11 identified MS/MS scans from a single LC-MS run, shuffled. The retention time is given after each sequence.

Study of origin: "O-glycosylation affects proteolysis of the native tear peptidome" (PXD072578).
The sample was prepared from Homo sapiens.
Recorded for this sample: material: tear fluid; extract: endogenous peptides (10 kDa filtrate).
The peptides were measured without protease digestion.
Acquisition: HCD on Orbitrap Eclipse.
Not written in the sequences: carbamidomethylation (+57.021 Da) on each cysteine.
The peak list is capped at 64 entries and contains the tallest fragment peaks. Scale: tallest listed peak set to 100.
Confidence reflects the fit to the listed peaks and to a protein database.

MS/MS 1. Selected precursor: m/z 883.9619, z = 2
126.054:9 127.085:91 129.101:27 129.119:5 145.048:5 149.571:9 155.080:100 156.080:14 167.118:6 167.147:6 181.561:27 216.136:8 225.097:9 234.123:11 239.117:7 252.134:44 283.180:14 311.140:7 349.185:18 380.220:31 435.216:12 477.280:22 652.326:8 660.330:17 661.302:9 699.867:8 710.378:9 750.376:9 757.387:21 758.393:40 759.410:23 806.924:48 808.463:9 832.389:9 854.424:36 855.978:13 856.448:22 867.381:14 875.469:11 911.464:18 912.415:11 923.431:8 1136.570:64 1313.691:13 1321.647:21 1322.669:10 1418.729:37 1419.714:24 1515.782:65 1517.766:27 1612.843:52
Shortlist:
1. GPPPPGKPQGPPPQGGSKS (confidence 0.99)
Labelled peaks:
m/z 127.09: a2
m/z 155.08: b2
m/z 216.14: y2-H2O
m/z 234.12: b3-H2O
m/z 252.13: b3
m/z 349.19: b4
m/z 435.22: y5
m/z 477.28: internal PPPGK
m/z 660.33: y7
m/z 757.39: y8
m/z 758.39: y16++
m/z 806.92: y17++
m/z 854.42: y9
m/z 911.46: y10
m/z 1136.57: y12
m/z 1418.73: y15
m/z 1515.78: y16
m/z 1612.84: y17
Eluted at 21.0 min

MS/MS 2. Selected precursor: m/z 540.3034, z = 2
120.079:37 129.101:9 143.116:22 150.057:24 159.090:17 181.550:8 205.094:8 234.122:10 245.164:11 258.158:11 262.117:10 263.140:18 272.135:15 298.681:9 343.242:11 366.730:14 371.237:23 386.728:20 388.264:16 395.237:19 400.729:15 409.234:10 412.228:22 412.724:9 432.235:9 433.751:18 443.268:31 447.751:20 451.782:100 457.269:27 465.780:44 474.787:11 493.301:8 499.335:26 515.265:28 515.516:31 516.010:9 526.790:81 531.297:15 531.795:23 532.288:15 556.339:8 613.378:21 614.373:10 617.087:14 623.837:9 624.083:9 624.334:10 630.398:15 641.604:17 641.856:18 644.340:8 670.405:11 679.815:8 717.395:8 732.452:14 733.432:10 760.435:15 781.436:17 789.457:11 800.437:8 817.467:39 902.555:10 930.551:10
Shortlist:
1. RTLKNFGLM (confidence 0.99)
Labelled peaks:
m/z 120.08: F immonium
m/z 150.06: y1
m/z 258.16: b2
m/z 263.14: y2
m/z 298.68: b5-NH3++
m/z 343.24: a3
m/z 371.24: b3
m/z 400.73: b7-NH3++
m/z 409.23: b7++
m/z 457.27: b8-NH3++
m/z 465.78: b8++
m/z 499.34: b4
m/z 531.30: prec-H2O++
m/z 531.80: prec-NH3++
m/z 613.38: b5
m/z 732.45: a6
m/z 760.44: b6
m/z 800.44: b7-NH3
m/z 817.47: b7
m/z 902.56: a8
m/z 930.55: b8
Eluted at 43.4 min

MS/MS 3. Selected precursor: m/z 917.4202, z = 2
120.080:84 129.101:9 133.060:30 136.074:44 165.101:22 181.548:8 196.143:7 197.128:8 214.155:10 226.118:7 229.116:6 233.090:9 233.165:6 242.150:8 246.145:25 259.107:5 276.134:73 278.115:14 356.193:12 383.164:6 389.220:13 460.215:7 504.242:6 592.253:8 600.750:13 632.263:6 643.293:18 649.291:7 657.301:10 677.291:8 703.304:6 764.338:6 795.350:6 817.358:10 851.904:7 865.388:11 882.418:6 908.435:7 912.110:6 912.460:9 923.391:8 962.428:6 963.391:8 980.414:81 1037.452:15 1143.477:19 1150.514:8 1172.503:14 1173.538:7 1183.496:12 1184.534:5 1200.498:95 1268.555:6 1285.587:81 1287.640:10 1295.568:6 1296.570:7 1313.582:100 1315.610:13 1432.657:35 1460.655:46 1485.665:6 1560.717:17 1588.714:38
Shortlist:
1. YNAGDRSTDYGIFQIN (confidence 0.99)
Labelled peaks:
m/z 120.08: F immonium
m/z 133.06: y1
m/z 136.07: Y immonium
m/z 214.16: internal QI-CO
m/z 229.12: y2-NH3
m/z 242.15: internal QI
m/z 246.15: y2
m/z 276.13: internal FQ
m/z 278.12: b2
m/z 356.19: y3-H2O
m/z 389.22: internal IFQ
m/z 460.22: internal DRST
m/z 504.24: y4-NH3
m/z 600.75: b11++
m/z 657.30: b12++
m/z 764.34: b7
m/z 865.39: b8
m/z 908.44: prec-H2O++
m/z 963.39: b9-NH3
m/z 980.41: b9
m/z 1143.48: b10
m/z 1172.50: a11
m/z 1200.50: b11
m/z 1285.59: a12
m/z 1295.57: b12-H2O
m/z 1296.57: b12-NH3
m/z 1313.58: b12
m/z 1432.66: a13
m/z 1460.66: b13
m/z 1560.72: a14
m/z 1588.71: b14
Eluted at 60.1 min

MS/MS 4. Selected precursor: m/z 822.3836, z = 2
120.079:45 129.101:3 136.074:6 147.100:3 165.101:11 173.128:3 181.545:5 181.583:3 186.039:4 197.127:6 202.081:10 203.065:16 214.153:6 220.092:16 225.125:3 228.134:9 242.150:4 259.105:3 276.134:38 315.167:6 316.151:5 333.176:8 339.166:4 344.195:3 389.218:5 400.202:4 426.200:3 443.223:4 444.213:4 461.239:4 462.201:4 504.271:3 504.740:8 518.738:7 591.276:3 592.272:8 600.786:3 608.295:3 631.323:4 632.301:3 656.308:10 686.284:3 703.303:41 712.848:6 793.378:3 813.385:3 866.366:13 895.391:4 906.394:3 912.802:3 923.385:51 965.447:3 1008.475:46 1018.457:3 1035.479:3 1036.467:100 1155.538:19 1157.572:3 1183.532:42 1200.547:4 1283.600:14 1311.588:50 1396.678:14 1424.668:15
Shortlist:
1. AGDRSTDYGIFQINS (confidence 0.99)
Labelled peaks:
m/z 120.08: F immonium
m/z 136.07: Y immonium
m/z 202.08: y2-H2O
m/z 203.07: y2-NH3
m/z 214.15: internal QI-CO
m/z 220.09: y2
m/z 228.13: internal IN
m/z 242.15: internal QI
m/z 276.13: internal FQ
m/z 315.17: y3-H2O
m/z 316.15: y3-NH3
m/z 333.18: y3
m/z 389.22: internal IFQ
m/z 400.20: b4
m/z 443.22: y4-H2O
m/z 444.21: y4-NH3
m/z 461.24: y4
m/z 462.20: b9++
m/z 518.74: b10++
m/z 591.28: y5-NH3
m/z 592.27: b11++
m/z 608.30: y5
m/z 656.31: b12++
m/z 686.28: b7-NH3
m/z 703.30: b7
m/z 712.85: b13++
m/z 813.39: prec-H2O++
m/z 866.37: b8
m/z 895.39: a9
m/z 923.39: b9
m/z 1008.48: a10
m/z 1018.46: b10-H2O
m/z 1036.47: b10
m/z 1155.54: a11
m/z 1183.53: b11
m/z 1283.60: a12
m/z 1311.59: b12
m/z 1396.68: a13
m/z 1424.67: b13
Eluted at 58.1 min

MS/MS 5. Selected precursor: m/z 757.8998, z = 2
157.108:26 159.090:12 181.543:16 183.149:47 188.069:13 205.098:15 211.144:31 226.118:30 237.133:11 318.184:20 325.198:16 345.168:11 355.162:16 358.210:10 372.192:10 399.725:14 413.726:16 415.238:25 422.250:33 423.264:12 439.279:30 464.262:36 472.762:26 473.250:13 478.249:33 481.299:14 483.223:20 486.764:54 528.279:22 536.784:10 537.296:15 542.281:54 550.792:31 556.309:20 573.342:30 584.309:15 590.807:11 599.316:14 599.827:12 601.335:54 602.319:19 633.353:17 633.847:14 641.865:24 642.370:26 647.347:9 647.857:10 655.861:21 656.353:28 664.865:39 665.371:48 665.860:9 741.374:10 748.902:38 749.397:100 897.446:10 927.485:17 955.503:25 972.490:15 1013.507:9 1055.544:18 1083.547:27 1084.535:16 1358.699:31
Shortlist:
1. RPARHPQEQPLW (confidence 0.99)
Labelled peaks:
m/z 159.09: W immonium
m/z 183.15: internal PL-CO
m/z 205.10: y1
m/z 211.14: internal PL
m/z 226.12: internal PQ
m/z 237.13: b2-NH3
m/z 318.18: y2
m/z 325.20: b3
m/z 355.16: internal PQE
m/z 358.21: b6++
m/z 413.73: b7-NH3++
m/z 415.24: y3
m/z 478.25: b8-NH3++
m/z 481.30: b4
m/z 483.22: internal PQEQ
m/z 486.76: b8++
m/z 542.28: b9-NH3++
m/z 550.79: b9++
m/z 590.81: b10-NH3++
m/z 599.32: b10++
m/z 601.34: b5-NH3
m/z 647.35: b11-NH3++
m/z 655.86: b11++
m/z 748.90: prec-H2O++
m/z 749.40: prec-NH3++
m/z 897.45: y7
m/z 955.50: b8-NH3
m/z 1083.55: b9-NH3
m/z 1358.70: y11
Eluted at 29.6 min

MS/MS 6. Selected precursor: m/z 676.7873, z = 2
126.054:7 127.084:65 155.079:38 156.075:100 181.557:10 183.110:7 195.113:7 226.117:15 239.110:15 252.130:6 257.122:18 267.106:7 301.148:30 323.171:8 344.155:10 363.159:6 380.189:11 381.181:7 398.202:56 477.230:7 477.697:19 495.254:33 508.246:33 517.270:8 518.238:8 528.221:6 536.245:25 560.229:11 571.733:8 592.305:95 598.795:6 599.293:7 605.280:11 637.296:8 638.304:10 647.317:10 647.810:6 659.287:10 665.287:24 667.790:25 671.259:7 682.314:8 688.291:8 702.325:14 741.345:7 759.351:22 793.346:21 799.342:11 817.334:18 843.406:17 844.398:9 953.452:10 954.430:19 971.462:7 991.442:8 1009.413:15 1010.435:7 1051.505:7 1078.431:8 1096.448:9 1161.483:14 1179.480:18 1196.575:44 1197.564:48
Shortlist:
1. [Gln->pyro-Glu]-QVSTHEQSESTH (confidence 0.99)
Labelled peaks:
m/z 156.08: y1
m/z 183.11: a2
m/z 239.11: y2-H2O
m/z 257.12: y2
m/z 344.16: y3
m/z 477.70: y8++
m/z 518.24: b5-H2O
m/z 528.22: y9++
m/z 536.25: b5
m/z 560.23: y5
m/z 571.73: y10++
m/z 637.30: a6
m/z 665.29: b6
m/z 671.26: y6-NH3
m/z 688.29: y6
m/z 793.35: b7
m/z 817.33: y7
m/z 1009.41: b9
m/z 1078.43: b10-H2O
m/z 1096.45: b10
m/z 1179.48: b11-H2O
Probable second peptide in the scan: GPPQQGGHPPPPQG/2 at m/z 675.83, with b2 155.08, y3 301.15, b4 380.19, y4 398.20, y5 495.25, b5 508.25, y6 592.31, b8 759.35, y9 843.41, b10 953.45, y10 971.46, y12 1196.58
Eluted at 20.8 min

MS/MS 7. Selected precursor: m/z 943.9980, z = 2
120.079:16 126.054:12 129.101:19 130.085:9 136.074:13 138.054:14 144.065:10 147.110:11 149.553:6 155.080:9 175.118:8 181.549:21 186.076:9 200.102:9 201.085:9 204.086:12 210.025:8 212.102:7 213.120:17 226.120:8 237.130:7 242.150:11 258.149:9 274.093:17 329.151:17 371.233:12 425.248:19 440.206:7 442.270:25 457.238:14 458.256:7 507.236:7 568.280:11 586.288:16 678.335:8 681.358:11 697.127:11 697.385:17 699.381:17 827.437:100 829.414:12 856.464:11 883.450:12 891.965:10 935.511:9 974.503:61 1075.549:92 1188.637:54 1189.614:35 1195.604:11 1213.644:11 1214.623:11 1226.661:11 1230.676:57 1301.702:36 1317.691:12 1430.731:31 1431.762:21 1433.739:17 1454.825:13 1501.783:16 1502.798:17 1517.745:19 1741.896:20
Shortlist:
1. SGIQAELLTFPNSSPGLR (confidence 0.99)
Labelled peaks:
m/z 120.08: F immonium
m/z 155.08: internal PG
m/z 175.12: y1
m/z 200.10: internal QA
m/z 201.09: internal AE
m/z 212.10: internal PN
m/z 242.15: internal IQ
m/z 258.15: b3
m/z 425.25: y4-NH3
m/z 440.21: b5-NH3
m/z 442.27: y4
m/z 457.24: b5
m/z 568.28: b6-H2O
m/z 586.29: b6
m/z 681.36: b7-H2O
m/z 699.38: b7
m/z 827.44: y8
m/z 891.97: y17-NH3++
m/z 974.50: y9
m/z 1075.55: y10
m/z 1188.64: y11
m/z 1301.70: y12
m/z 1501.78: y14
m/z 1502.80: y14 M+1
Eluted at 66.1 min

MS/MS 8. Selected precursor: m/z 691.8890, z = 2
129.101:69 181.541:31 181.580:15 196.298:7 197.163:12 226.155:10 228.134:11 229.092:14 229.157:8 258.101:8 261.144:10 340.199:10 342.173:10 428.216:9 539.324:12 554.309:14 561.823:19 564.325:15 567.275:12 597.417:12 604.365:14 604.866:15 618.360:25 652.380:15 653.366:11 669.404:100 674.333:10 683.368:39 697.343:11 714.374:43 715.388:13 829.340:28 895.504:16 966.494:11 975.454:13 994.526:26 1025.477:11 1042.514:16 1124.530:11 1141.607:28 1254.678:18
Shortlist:
1. KLVGRDPKNNLE (confidence 0.99)
Labelled peaks:
m/z 226.16: internal PK
m/z 228.13: internal NL
m/z 229.09: internal NN
m/z 261.14: y2
m/z 340.20: internal PKN
m/z 561.82: b10++
m/z 618.36: b11++
m/z 652.38: b6-NH3
m/z 669.40: b6
m/z 683.37: prec-NH3++
m/z 697.34: y6-NH3
m/z 714.37: y6
m/z 1042.51: y9
m/z 1141.61: y10
m/z 1254.68: y11
Eluted at 22.6 min

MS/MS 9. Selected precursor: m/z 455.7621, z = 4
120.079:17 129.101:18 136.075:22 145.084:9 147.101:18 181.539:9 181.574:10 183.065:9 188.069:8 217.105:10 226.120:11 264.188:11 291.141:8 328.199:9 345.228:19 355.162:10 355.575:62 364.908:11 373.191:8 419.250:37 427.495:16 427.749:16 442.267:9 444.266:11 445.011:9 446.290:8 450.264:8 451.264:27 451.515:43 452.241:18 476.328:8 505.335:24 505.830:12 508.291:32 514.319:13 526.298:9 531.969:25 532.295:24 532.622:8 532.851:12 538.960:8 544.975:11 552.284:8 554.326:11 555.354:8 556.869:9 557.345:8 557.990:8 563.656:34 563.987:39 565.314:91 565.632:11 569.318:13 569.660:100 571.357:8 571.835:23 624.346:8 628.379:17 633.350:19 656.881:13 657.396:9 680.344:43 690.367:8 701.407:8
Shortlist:
1. LARTLKRLGMDGYRGI (confidence 0.99)
Labelled peaks:
m/z 136.08: Y immonium
m/z 328.20: y3-NH3
m/z 345.23: y3
m/z 419.25: b11+++
m/z 427.50: y15++++
m/z 427.75: y15++++ M+1
m/z 451.26: prec-H2O++++
m/z 451.52: prec-NH3++++
m/z 505.34: b9++
m/z 508.29: y4
m/z 563.66: b15+++
m/z 563.99: b15+++ M+1
m/z 565.31: y5
m/z 569.66: y15+++
m/z 624.35: y11-H2O++
m/z 628.38: b11++
m/z 633.35: y11++
m/z 656.88: b12++
m/z 680.34: y6
Eluted at 47.2 min

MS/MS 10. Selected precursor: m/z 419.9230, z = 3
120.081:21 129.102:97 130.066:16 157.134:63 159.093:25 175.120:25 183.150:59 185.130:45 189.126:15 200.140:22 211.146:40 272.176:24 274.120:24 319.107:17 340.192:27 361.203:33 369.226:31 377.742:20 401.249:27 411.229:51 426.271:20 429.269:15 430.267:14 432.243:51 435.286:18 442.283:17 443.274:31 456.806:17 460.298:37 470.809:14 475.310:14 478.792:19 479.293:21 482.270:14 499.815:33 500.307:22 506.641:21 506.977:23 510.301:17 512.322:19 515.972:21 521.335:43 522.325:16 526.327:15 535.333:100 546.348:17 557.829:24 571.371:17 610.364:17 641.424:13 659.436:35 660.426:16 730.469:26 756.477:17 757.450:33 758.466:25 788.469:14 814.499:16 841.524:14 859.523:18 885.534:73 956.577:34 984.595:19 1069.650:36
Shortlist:
1. LAKFKAPLEAVA (confidence 0.99)
Labelled peaks:
m/z 120.08: F immonium
m/z 157.13: a2
m/z 185.13: b2
m/z 189.13: y2
m/z 340.19: internal PLE
m/z 411.23: internal APLE
m/z 426.27: b8-H2O++
m/z 435.29: b8++
m/z 442.28: b4-H2O
m/z 443.27: b4-NH3
m/z 460.30: b4
m/z 475.31: internal AKFK
m/z 499.82: b9++
m/z 510.30: internal PLEAV
m/z 526.33: b10-H2O++
m/z 535.33: b10++
m/z 571.37: b5-NH3
m/z 641.42: b6-H2O
m/z 659.44: b6
m/z 756.48: b7
m/z 1069.65: b10
Eluted at 45.2 min

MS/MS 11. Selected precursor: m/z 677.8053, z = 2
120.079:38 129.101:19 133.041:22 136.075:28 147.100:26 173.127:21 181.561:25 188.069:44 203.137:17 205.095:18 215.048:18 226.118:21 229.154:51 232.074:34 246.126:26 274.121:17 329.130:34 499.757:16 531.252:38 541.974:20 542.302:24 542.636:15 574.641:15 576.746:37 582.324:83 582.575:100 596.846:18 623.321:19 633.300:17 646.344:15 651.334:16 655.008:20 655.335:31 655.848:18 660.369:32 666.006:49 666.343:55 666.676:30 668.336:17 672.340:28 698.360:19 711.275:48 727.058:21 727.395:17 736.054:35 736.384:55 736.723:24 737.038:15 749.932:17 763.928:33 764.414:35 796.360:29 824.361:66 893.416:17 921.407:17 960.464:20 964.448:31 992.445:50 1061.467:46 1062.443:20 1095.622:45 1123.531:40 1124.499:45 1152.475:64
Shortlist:
1. ACYCRIPACIA (confidence 0.99)
Labelled peaks:
m/z 136.08: Y immonium
m/z 203.14: y2
m/z 232.07: b2
m/z 329.13: internal PAC
m/z 531.25: y5
m/z 576.75: b9++
m/z 711.28: b5
m/z 796.36: a6
m/z 824.36: b6
m/z 893.42: a7
m/z 921.41: b7
m/z 960.46: y8
m/z 964.45: a8
m/z 992.45: b8
m/z 1123.53: y9
m/z 1152.48: b9
Eluted at 45.6 min